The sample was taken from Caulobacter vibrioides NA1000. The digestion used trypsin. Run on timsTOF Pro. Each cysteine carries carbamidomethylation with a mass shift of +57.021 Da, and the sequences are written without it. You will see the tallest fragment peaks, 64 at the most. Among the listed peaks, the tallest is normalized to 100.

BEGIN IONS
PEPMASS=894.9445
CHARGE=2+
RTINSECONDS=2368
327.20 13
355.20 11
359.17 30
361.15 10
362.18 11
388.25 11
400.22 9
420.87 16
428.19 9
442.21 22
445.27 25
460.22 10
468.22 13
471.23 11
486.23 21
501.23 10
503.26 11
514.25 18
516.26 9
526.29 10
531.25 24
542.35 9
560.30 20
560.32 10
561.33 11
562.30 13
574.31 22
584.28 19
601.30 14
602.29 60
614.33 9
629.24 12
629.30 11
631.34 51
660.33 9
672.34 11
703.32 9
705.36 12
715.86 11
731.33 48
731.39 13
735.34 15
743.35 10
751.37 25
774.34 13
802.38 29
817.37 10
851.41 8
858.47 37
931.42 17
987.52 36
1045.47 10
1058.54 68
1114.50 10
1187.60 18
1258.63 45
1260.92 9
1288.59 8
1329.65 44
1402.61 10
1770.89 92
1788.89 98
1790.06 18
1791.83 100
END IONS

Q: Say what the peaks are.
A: y4 at 445.27; y5 at 560.30; y6 at 631.34; y8 at 858.47; y9 at 987.52; y10 at 1058.54; y11 at 1187.60; y12 at 1258.63; y13 at 1329.65; y14(2+) at 715.86; y15(2+) at 751.37; b4 at 359.17; b5 at 460.22; b6 at 531.25; b7 at 602.29; b8 at 731.33; b9 at 802.38; b10 at 931.42; b11 at 1045.47; b5-18 at 442.21; b7-18 at 584.28; a6 at 503.26

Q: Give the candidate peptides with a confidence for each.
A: GVMATAAEAENLADGQLK 99%

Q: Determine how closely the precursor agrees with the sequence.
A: +1.2 ppm, based on a calculated m/z of 894.9435.

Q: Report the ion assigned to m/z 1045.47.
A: Peak m/z 1045.47 -> b11: the first 11 residues (GVMATAAEAEN), charge 1+.